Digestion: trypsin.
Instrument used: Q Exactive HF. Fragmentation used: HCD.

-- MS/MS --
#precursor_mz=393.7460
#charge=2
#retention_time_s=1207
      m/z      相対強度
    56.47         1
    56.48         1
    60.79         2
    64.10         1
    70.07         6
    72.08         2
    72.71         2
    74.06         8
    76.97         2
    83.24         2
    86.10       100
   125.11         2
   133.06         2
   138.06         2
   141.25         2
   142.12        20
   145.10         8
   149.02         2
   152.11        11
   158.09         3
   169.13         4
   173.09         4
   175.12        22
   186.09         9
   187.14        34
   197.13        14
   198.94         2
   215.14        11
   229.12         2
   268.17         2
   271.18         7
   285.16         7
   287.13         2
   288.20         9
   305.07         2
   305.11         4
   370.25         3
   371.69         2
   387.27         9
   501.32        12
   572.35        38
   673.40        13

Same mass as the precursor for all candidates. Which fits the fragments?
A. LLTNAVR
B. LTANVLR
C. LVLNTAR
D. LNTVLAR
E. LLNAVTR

B, that is, LTANVLR. The matched b and y ions number 2 for A, 7 for B, 2 for C, 2 for D and 2 for E.

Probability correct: 0.99
Fragment ions: 175.12 = y1 | 288.20 = y2 | 387.27 = y3 | 501.32 = y4 | 572.35 = y5 | 673.40 = y6 | 215.14 = b2 | 158.09 = y1-NH3 | 271.18 = y2-NH3 | 370.25 = y3-NH3 | 197.13 = b2-H2O | 268.17 = b3-H2O | 187.14 = a2 | 145.10 = int. TA-CO | 173.09 = int. TA | 186.09 = int. AN | 285.16 = int. ANV | 287.13 = int. TAN | 72.08 = immonium V | 74.06 = immonium T | 86.10 = immonium L/I